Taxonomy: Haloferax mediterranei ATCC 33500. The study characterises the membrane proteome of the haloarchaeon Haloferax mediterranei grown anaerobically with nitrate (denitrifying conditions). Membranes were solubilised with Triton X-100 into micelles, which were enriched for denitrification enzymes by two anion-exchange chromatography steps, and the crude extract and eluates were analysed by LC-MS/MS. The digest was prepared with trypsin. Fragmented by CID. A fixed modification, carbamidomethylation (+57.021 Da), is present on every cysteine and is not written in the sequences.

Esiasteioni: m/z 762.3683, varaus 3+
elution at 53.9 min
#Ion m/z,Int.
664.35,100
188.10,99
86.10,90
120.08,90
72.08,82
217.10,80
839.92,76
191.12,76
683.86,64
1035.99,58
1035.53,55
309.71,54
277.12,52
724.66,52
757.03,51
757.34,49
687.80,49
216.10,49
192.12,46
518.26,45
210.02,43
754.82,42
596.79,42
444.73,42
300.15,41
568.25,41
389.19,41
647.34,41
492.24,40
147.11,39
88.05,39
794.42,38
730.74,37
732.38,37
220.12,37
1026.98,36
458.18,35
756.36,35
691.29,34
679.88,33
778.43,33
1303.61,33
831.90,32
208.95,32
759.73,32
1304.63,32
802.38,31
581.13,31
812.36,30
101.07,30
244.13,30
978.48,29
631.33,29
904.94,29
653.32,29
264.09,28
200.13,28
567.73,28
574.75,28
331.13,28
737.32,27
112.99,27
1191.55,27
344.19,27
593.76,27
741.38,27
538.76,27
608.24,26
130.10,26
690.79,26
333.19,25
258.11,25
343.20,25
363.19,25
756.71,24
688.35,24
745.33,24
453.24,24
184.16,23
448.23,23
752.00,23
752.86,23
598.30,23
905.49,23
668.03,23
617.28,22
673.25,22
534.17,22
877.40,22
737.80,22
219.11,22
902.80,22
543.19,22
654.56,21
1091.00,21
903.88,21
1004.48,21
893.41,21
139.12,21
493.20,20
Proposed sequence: NTDFETNKDSVEQLTTVESK (very low)
Precursor neutral mass: 2284.083 Da
Peaks accounted for: immonium V = 72.08 | immonium L/I = 86.10 | immonium Q = 101.07 | immonium F = 120.08 | y1 = 147.11 | a2 = 188.10 | b2 = 216.10 | int. TNK = 344.19 | y3 = 363.19 | y8-NH3^2+ = 444.73 | y8^2+ = 453.24 | b10-H2O^2+ = 567.73 | y6 = 664.35 | b12^2+ = 690.79 | b12^2+ isotope = 691.29 | y13^2+ = 732.38 | b13^2+ = 754.82 | precursor-H2O^3+ = 756.36 | y15^2+ = 839.92 | y8 = 905.49 | y18-NH3^2+ = 1026.98